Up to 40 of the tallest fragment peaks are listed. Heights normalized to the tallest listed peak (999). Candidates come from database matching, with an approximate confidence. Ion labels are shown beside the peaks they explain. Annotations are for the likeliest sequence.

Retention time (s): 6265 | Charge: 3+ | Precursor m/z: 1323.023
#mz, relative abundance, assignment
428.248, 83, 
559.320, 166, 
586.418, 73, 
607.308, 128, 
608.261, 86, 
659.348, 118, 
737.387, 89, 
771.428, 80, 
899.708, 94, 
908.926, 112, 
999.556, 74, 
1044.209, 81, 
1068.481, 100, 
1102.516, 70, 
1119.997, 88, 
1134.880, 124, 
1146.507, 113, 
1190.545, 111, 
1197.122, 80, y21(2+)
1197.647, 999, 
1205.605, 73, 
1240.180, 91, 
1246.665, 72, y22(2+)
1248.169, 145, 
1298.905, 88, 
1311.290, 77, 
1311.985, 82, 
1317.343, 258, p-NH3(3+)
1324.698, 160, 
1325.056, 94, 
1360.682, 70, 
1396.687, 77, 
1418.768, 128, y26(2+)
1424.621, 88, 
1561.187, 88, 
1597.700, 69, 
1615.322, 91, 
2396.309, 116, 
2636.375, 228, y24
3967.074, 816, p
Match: FVDVLGLEEESLGSVPAPAC[+71.0371]ALLLLFPLTAQHENFR (prob. 60%)
Precursor neutral mass: 3966.047 Da

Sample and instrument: The sample was obtained from Homo sapiens. Recorded for this sample: material: cerebral cortex; clinical group: Alzheimer disease; extract: sarkosyl-insoluble fraction. The enzyme used for digestion was trypsin. Spectrometer: timsTOF Pro.